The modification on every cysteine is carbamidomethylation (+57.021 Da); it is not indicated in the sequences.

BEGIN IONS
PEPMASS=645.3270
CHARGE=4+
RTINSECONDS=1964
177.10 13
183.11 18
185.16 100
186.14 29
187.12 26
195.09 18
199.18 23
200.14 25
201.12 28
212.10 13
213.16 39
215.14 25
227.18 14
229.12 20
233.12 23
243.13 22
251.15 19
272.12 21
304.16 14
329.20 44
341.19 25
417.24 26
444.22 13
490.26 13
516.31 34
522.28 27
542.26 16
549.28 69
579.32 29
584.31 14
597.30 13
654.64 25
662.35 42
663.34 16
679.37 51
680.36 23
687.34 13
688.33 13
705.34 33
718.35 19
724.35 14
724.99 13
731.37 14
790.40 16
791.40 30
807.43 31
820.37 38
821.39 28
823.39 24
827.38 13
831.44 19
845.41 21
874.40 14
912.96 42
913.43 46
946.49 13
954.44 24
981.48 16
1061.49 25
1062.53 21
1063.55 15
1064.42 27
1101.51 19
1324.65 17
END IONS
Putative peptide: VLSGAWVGFEHAGFQGQQYVLER
P(correct): 0.90
Modifications: none; Calculated mass: 2577.2765 Da; Matched intensity: 23%; Bonds covered: 7 of 22; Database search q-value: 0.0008; Species: Mus musculus
Peak identities: a2 = 185.16 | b2 = 213.16 | y2 = 304.16 | y3 = 417.24 | y4 = 516.31 | y5-NH3 = 662.35 | y5 = 679.37 | y6-NH3 = 790.40 | y6 = 807.43 | y11 = 1324.65

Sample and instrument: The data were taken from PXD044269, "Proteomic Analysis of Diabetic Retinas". The sample under study is from Mus musculus. Recorded for this sample: strain: C57BL/6J; material: retina; extract: global proteome (no glycan enrichment). The proteins were cleaved with trypsin. The instrument was LTQ Orbitrap Velos.